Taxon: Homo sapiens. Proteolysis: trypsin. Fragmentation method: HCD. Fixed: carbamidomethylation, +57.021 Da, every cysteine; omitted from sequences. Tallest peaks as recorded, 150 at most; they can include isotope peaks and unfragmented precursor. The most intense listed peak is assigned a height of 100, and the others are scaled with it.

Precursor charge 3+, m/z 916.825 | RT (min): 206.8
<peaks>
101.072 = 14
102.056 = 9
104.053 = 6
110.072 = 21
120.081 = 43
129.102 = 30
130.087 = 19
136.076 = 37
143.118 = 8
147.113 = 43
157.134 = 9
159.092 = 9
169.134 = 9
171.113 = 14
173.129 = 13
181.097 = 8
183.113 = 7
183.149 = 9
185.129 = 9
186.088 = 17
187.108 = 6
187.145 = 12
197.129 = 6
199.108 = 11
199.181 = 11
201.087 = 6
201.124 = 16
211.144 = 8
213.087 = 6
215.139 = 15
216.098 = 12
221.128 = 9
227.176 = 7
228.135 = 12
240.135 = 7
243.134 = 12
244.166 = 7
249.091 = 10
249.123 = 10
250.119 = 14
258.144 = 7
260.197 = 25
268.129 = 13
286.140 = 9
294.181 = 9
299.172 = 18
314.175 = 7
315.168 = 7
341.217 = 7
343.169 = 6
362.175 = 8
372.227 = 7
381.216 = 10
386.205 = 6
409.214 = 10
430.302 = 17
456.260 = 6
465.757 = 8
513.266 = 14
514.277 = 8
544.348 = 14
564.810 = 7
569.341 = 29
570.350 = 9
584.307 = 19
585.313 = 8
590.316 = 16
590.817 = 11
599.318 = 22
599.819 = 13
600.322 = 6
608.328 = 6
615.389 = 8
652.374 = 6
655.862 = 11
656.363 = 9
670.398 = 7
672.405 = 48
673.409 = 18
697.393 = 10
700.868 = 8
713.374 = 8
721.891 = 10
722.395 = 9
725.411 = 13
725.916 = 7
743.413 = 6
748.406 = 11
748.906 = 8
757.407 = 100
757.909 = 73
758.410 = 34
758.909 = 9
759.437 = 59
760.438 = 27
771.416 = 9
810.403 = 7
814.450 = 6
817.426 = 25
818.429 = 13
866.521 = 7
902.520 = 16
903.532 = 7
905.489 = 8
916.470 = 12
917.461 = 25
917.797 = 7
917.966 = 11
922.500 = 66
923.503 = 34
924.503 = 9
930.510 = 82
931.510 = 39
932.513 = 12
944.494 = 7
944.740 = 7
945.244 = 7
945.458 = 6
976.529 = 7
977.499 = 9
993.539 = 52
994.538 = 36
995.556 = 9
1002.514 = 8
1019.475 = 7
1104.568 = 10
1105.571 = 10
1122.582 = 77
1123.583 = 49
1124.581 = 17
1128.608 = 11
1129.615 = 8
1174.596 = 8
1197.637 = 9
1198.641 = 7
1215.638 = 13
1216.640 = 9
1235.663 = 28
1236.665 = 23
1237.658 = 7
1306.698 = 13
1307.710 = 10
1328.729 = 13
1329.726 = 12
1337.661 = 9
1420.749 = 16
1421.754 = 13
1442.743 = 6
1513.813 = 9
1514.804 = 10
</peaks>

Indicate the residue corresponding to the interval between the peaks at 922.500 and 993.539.
The residue matching the gap of 71.039 is alanine (A), residue mass 71.037.

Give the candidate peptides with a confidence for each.
ADRIITM(+15.99)LPTSINAIEAYSGANGILK
How sure: 0.99

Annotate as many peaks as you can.
ion	m/z
Imm-E	102.056
Imm-M	104.053
y1-H2O	129.102
y1-NH3	130.087
Imm-Y	136.076
int GI-CO	143.118
y1	147.113
int AI-CO	157.134
int GI	171.113
int SI-CO	173.129
int PT-H2O	181.097
int SI-H2O	183.113
int LP-CO	183.149
int AI	185.129
int NA	186.088
y3^2	187.145
int IT-H2O	197.129
int PT	199.108
int II-CO	199.181
int EA	201.087
int SI	201.124
int LP	211.144
int IT	215.139
int SGA	216.098
int II	227.176
int IN	228.135
int IE	243.134
int TM(+15.99)	249.091
y2	260.197
int PTS-H2O	268.129
int PTS	286.140
int INA	299.172
int SIN	315.168
b3	343.169
int ITM(+15.99)	362.175
int SINA	386.205
b7^2	409.214
y4	430.302
b4	456.260
b8^2	465.757
int PTSIN	513.266
y5	544.348
b10^2	564.810
b5	569.341
b5 M+1	570.350
int PTSINA	584.307
int PTSINA M+1	585.313
b11-H2O^2	599.318
b11-H2O^2 M+1	599.819
b11-H2O^2 M+2	600.322
b11^2	608.328
y6	615.389
b6-H2O	652.374
b12-H2O^2	655.862
b12-H2O^2 M+1	656.363
y7	672.405
y7 M+1	673.409
b13-NH3^2	713.374
b13^2	721.891
b13^2 M+1	722.395
b14-H2O^2	748.406
b14-H2O^2 M+1	748.906
b14^2	757.407
b14^2 M+1	757.909
b14^2 M+2	758.410
b14^2 M+3	758.909
y8	759.437
y8 M+1	760.438
b7	817.426
b7 M+1	818.429
a8	902.520
y9	922.500
y9 M+1	923.503
y9 M+2	924.503
b8	930.510
b8 M+1	931.510
b8 M+2	932.513
y10	993.539
y10 M+1	994.538
y11-H2O	1104.568
y11-H2O M+1	1105.571
y11	1122.582
y11 M+1	1123.583
y11 M+2	1124.581
b10	1128.608
b10 M+1	1129.615
b11-H2O	1197.637
b11-H2O M+1	1198.641
b11	1215.638
b11 M+1	1216.640
y12	1235.663
y12 M+1	1236.665
y12 M+2	1237.658
y13	1306.698
y13 M+1	1307.710
b12	1328.729
b12 M+1	1329.726
y14	1420.749
y14 M+1	1421.754
b14	1513.813
b14 M+1	1514.804

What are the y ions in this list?
y1, y2, y3, y4, y5, y6, y7, y8, y9, y10, y11, y12, y13 and y14.

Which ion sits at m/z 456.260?
m/z 456.260 is due to b4, that is, the first 4 residues (ADRI), charge 1+.